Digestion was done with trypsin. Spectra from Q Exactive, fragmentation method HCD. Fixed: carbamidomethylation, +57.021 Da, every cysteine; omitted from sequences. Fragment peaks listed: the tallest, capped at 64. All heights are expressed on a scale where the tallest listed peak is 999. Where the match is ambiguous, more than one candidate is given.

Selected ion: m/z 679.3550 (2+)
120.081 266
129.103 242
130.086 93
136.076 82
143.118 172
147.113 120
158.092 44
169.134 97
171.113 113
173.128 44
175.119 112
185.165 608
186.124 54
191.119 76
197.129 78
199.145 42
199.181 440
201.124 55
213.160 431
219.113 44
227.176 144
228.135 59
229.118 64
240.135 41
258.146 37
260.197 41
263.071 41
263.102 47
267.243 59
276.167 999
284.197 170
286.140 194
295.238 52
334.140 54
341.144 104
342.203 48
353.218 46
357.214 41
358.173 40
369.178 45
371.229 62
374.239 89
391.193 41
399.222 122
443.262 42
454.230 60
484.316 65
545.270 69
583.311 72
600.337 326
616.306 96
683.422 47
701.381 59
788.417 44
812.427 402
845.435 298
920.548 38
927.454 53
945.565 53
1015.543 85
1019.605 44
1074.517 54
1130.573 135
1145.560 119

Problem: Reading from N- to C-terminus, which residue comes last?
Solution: R = arginine.

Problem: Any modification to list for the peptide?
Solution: Yes (deamidation on N11).

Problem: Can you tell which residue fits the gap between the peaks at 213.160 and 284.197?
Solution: The residue mass of alanine (A) is 71.037, which matches the gap of 71.037.

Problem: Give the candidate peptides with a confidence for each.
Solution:
1) IVAFDPVAGPN[Deamidated]TR, probability 0.99

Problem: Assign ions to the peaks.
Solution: 276.167 = y2 | 185.165 = a2 | 213.160 = b2 | 812.427 = y8 | 120.081 = immonium F | 143.118 = int. VA-CO | 284.197 = b3 | 1145.560 = y11 | 171.113 = int. VA | 175.119 = y1 | 341.144 = int. AGPN[Deamidated] | 169.134 = int. PV-CO | 616.306 = y6 | 197.129 = int. PV | 191.119 = int. AF-CO | 545.270 = y5 | 228.135 = int. VAG | 1074.517 = y10 | 334.140 = int. AFD | 927.454 = y9 | 263.102 = int. FD | 158.092 = y1-NH3 | 219.113 = int. AF | 391.193 = y3